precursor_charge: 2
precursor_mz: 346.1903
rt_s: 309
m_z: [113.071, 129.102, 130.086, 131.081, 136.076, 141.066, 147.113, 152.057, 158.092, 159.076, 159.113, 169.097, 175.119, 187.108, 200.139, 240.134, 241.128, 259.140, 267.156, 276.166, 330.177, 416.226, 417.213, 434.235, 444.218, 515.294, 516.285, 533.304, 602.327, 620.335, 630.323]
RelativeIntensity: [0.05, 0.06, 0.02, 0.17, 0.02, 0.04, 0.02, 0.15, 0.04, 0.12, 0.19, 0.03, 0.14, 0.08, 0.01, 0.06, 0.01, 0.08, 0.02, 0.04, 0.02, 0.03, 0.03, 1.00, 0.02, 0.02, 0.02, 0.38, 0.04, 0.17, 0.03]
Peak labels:
175.119  y_1 +R
276.166  y_2 +T
434.235  y_4 +SA
533.304  y_5 +V
267.156  y_5++
620.335  y_6 +S
159.076  b_2 +AS
158.092  y_1-NH3
259.140  y_2-NH3
330.177  y_3-NH3
416.226  y_4-H2O
417.213  y_4-NH3
515.294  y_5-H2O
602.327  y_6-H2O
141.066  b_2-H2O
240.134  b_3-H2O
131.081  a_2
159.113  internal-SV-CO
169.097  internal-SV-H2O
187.108  internal-SV
Proposed peptides:
1. ASVSATR (prob. 0.99)
Molecular formula: C27H50N10O11
Monoisotopic mass: 690.3661 Da
Precursor mass error: -0.0 ppm
Explained intensity: 86%
Protein match: ABC-type transport system, multidrug-family ATP-binding/permease (CD630_22110, Q186A1)
Location: 467-473
Precursor neutral mass: 690.366 Da

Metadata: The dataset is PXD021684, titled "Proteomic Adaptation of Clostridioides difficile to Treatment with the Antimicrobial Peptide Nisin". Sample organism: Clostridioides difficile 630. Sample details: strain: 630Δerm; genotype: wild type; material: cells; medium: brain heart infusion; treatment: none (control, before nisin); time: 0 min; extract: membrane fraction; method: Q Exactive, top10 DDA. Peptides were produced with trypsin as the protease. For these spectra the fragmentation method was HCD.